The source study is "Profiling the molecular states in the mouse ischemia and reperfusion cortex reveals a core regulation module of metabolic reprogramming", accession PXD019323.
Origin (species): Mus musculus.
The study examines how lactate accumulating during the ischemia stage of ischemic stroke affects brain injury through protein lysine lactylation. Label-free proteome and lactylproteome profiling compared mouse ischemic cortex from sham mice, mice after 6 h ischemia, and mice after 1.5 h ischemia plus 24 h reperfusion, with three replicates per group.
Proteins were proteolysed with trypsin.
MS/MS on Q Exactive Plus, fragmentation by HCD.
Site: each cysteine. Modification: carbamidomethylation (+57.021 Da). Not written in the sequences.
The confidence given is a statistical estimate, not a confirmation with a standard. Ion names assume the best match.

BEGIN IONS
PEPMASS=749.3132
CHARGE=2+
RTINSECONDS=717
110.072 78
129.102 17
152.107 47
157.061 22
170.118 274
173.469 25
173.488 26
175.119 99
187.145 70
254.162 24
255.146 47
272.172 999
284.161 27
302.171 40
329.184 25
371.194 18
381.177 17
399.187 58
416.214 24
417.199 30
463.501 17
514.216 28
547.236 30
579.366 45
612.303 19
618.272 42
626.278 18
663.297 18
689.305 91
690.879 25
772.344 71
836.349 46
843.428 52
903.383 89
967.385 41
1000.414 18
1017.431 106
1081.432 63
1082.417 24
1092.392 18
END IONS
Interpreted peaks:
175.119	y1
272.172	y2
547.236	y4
618.272	y5
689.305	y6
836.349	y7
967.385	y8
1081.432	y9
417.199	b3
254.162	y2-H2O
255.146	y2-NH3
772.344	y7-CH4SO
903.383	y8-CH4SO
1017.431	y9-CH4SO
399.187	b3-H2O
514.216	b4-NH3
284.161	internal-SK(hib)-H2O
302.171	internal-SK(hib)
329.184	internal-K(hib)N
416.214	internal-SK(hib)N
Sequences that fit:
  DSK(hib)NMM(ox)AACDPR	probable, 85%
Intensity explained: 70% | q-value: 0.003 | Neutral mass: 1496.612 Da | Specificity: one end was not made by the enzyme